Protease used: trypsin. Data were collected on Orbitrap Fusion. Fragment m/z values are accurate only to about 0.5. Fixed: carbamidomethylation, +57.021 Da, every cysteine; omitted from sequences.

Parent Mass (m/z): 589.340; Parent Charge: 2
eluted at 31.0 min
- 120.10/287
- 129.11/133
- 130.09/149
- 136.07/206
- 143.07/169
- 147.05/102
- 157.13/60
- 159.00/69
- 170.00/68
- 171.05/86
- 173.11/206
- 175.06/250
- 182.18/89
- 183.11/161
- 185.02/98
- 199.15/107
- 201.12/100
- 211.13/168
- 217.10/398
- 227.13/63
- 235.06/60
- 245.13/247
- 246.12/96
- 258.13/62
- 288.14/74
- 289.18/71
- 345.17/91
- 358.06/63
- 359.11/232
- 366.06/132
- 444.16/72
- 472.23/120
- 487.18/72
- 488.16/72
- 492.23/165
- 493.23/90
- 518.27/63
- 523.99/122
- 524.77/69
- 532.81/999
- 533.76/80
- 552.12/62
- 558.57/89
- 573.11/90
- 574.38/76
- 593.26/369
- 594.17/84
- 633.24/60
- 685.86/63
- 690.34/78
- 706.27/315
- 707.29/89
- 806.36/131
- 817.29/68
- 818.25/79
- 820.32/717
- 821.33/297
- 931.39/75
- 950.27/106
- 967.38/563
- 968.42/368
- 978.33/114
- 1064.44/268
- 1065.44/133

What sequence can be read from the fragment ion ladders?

The precursor ion at m/z 589.340 carries charge 2+, so its neutral mass is 1176.665 Da.

y series read C-terminus first; origin at water plus a proton (19.018):
y1 175.06: +156.04 = R
y2 288.14: +113.08 = L/I
y3 345.17: +57.03 = G
y4 492.23: +147.06 = F
y5 593.26: +101.03 = T
y6 706.27: +113.01 = L/I
y7 820.32: +114.05 = N
y8 967.38: +147.06 = F
y9 1064.44: +97.06 = P
Subtracting the last y ion from MH+: 113.23 = L/I

With a proton (1.007) as the starting point, the b ladder from the N-terminus reads:
b2 211.13: +210.12 = a gap (could be L/I + P, in either order)
b3 358.06: +146.93 = F
b4 472.23: +114.17 = N

With a calculated mass of 1176.666 Da, IPFNLTFGLR is the matched peptide. Caveat: nothing in these steps tells L from I.

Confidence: very strong
Peak labels: 120.10 is F immonium, 157.13 is y1-18, 175.06 is y1, 183.11 is a2, 211.13 is b2, 288.14 is y2, 345.17 is y3, 358.06 is b3, 444.16 is a4, 472.23 is b4, 492.23 is y4, 532.81 is y9^2+, 593.26 is y5, 594.17 is y5 isotope, 706.27 is y6, 707.29 is y6 isotope, 820.32 is y7, 821.33 is y7 isotope, 967.38 is y8, 968.42 is y8 isotope, 1064.44 is y9, 1065.44 is y9 isotope